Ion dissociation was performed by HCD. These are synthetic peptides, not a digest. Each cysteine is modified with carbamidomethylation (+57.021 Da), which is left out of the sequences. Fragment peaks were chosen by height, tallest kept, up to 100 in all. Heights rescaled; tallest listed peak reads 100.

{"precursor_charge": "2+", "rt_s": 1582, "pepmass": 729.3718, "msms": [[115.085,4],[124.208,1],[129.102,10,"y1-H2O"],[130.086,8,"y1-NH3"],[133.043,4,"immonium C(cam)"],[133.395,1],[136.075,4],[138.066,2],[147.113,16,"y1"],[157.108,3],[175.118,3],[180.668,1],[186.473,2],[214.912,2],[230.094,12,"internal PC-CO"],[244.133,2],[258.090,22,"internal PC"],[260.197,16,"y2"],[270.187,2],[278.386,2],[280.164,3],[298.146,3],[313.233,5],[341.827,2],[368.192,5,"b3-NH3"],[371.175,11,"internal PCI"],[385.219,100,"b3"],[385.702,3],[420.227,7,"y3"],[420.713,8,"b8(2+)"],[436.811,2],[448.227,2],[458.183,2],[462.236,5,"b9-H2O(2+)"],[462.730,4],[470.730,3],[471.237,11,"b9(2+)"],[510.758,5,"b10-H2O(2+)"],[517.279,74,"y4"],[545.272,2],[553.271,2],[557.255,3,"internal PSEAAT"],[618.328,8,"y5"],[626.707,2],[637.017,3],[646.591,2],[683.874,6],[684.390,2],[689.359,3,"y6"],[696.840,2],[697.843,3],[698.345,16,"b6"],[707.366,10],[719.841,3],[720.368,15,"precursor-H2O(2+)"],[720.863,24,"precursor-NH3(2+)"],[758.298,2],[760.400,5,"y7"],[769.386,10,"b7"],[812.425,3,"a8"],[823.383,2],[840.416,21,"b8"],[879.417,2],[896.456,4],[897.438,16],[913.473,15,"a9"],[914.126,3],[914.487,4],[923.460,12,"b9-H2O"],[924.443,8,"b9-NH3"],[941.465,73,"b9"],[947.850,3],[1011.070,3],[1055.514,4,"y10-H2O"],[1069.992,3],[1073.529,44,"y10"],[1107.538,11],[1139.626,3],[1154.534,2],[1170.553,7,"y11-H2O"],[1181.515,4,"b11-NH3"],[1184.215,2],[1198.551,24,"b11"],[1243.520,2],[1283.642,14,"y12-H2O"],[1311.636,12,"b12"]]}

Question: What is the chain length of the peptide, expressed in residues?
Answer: A total of 13 residues.

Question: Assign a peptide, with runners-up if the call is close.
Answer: {"RLDPSEAATPCIK": 0.99}

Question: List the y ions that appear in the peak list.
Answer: y1, y2, y3, y4, y5, y6, y7 and y10.